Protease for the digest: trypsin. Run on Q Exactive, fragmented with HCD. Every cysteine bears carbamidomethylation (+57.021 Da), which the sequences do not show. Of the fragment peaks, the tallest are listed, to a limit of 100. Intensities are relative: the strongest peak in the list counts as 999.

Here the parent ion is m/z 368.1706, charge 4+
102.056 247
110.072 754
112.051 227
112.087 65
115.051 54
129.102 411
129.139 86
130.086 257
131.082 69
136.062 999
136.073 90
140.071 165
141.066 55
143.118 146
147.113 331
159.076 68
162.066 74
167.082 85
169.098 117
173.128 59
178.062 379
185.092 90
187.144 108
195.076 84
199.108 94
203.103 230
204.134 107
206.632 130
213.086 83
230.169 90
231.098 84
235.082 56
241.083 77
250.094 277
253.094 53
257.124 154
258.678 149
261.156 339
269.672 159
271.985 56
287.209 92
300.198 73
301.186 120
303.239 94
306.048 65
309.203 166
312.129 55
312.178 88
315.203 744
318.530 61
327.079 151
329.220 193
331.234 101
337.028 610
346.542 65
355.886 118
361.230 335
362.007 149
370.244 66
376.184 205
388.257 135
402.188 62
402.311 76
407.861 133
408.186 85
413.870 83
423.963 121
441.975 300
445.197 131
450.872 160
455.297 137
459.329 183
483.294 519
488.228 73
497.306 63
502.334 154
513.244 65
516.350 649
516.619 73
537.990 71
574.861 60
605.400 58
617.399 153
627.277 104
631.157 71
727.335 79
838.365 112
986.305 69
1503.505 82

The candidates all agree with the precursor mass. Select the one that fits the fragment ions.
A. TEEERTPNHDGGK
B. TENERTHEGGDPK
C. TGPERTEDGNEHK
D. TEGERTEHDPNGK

A: TEEERTPNHDGGK. b and y ions with a match: 8 for A, 2 for B, 2 for C and 4 for D.

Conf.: 0.99
What each peak is:
147.113 y1
204.134 y2
261.156 y3
131.082 y3^2
376.184 y4
513.244 y5
257.124 y5^2
231.098 b2
129.102 y1-18
130.086 y1-17
213.086 b2-18
203.103 a2
102.056 imm. E
110.072 imm. H
112.087 imm. R-17